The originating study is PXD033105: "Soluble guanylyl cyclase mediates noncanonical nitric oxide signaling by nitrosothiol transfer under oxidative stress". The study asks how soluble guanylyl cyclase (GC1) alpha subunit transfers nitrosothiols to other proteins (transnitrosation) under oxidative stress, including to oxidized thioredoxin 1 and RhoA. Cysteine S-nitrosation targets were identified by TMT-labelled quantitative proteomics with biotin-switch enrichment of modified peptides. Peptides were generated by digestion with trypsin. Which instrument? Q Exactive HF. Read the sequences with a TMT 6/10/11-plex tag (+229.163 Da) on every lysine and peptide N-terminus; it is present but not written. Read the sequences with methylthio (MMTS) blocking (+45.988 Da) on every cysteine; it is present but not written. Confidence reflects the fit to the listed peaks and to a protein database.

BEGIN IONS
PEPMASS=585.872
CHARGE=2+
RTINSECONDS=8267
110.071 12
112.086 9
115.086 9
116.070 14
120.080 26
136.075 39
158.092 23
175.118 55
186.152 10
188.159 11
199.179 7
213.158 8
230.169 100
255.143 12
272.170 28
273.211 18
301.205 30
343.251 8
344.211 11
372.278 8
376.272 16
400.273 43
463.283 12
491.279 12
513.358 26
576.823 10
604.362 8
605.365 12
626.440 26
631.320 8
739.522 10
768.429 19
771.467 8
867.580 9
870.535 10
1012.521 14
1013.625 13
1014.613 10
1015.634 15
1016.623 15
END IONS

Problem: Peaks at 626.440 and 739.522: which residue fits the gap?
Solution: For a gap of 113.082, the match is leucine or isoleucine (L/I), with residue mass 113.084.

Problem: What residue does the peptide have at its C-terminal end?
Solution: Arginine (R)

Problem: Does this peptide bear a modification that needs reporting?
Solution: No, there is none to report.

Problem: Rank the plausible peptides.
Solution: AVLLLQER
Conf.: 0.99

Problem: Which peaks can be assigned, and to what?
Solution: 112.086 [Imm-R-NH3] | 158.092 [y_1-NH3] | 175.118 [y_1] | 230.169 [cleaved tag] | 273.211 [a_1] | 301.205 [b_1] | 372.278 [a_2] | 400.273 [b_2] | 513.358 [b_3] | 626.440 [b_4] | 739.522 [b_5] | 771.467 [y_6] | 867.580 [b_6] | 870.535 [y_7]

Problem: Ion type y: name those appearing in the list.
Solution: y1, y6 and y7.